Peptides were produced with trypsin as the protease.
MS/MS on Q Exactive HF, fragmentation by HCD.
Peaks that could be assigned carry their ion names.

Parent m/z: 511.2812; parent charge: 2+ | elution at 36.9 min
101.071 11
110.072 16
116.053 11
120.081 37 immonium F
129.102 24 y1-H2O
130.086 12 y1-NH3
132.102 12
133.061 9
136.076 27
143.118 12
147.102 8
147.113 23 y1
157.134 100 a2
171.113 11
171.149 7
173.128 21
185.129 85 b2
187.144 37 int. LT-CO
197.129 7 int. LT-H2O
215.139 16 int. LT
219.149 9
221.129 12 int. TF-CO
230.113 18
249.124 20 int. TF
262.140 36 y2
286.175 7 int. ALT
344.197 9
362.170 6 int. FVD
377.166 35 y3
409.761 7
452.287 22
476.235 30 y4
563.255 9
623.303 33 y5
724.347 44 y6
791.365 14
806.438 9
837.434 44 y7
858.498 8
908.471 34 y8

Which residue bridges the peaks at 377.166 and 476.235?
That is a gap of 99.069, so it matches valine (V) (residue mass 99.068).

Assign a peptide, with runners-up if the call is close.
1. IALTFVDDK (0.99)

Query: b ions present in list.
b2.

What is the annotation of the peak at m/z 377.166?
At m/z 377.166 the ion is y3, which denotes the last 3 residues (DDK), charge 1+.